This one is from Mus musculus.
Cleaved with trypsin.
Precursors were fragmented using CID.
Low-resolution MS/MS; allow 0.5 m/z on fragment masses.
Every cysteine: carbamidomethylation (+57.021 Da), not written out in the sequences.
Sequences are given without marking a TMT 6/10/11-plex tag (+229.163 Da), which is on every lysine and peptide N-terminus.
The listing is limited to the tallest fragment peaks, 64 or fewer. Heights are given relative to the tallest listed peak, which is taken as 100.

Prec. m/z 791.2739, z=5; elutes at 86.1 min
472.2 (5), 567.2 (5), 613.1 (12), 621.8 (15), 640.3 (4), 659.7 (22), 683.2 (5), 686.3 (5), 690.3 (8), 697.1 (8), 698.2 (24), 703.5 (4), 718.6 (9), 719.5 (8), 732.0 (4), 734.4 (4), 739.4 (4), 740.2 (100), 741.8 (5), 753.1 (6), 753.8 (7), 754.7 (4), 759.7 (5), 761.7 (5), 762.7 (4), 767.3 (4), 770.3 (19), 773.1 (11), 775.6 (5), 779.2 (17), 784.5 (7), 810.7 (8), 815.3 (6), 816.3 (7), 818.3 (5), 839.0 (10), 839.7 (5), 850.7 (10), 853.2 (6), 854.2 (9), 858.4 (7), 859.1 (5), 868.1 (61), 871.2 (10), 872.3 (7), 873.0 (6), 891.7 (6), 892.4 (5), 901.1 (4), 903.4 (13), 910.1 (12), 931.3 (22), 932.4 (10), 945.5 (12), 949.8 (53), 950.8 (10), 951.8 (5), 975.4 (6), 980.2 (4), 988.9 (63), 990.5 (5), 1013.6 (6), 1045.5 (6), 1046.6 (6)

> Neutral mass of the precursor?
3951.333 Da, the result of (m/z minus 1.00728) times 5.

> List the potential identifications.
1. IEASRNELHNLLDKPQLQGIPVLVLGNKR (almost certain, 99%)

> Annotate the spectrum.
472.2 (b2), 613.1 (y9(2+)), 698.2 (y11(2+) or b14(3+)), 703.5 (y4), 740.2 (y16(3+)), 854.2 (y19(3+)), 868.1 (b13(2+)), 931.3 (y15(2+))

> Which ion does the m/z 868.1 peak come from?
Identity of m/z 868.1: b13(2+) - the first 13 residues (IEASRNELHNLLD), charge 2+.

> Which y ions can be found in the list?
y4, y9, y15, y16 and y19.